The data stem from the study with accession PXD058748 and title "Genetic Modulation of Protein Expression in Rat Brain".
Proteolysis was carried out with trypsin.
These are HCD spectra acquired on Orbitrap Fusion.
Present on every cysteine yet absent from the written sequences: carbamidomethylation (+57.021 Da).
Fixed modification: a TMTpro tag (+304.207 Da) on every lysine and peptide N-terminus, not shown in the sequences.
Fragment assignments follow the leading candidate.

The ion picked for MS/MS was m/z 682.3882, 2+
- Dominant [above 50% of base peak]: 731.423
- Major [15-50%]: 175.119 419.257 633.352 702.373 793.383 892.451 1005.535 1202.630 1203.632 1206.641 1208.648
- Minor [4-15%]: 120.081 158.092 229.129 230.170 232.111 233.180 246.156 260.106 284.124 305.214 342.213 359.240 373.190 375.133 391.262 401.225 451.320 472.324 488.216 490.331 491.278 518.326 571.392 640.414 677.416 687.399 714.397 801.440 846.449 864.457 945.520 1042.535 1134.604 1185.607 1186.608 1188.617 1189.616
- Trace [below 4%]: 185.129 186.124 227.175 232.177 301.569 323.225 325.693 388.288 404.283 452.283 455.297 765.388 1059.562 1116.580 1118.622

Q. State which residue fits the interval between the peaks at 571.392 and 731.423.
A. Between the peaks lies a gap of 160.031, matching cysteine (C) with carbamidomethylation, for which the residue mass is 160.031.

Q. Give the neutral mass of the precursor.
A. From (m/z − 1.00728) × 2 we get 1362.762 Da.

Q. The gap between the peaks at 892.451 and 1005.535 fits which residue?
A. Peak-to-peak difference 113.084; matches leucine or isoleucine (L/I), residue mass 113.084.

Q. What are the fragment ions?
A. 175.119 y1+ | 246.156 y2+ | 359.240 y3+ | 472.324 y4+ | 571.392 y5+ | 731.423 y6+ | 846.449 y7+ | 945.520 y8+ | 419.257 b1+ | 518.326 b2+ | 633.352 b3+ | 793.383 b4+ | 892.451 b5+ | 1005.535 b6+ | 1118.622 b7+ | 158.092 y1-NH3+ | 229.129 y2-NH3+ | 342.213 y3-NH3+ | 455.297 y4-NH3+ | 714.397 y6-NH3+ | 391.262 a1+ | 490.331 a2+ | 765.388 a4+ | 864.457 a5+ | 185.129 int. LA | 227.175 int. LL | 232.111 int. CV-CO | 260.106 int. CV | 373.190 int. CVL | 375.133 int. VDC | 488.216 int. DCVL | 305.214 tag ion

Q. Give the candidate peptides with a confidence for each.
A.
- NVDCVLLAR | very strong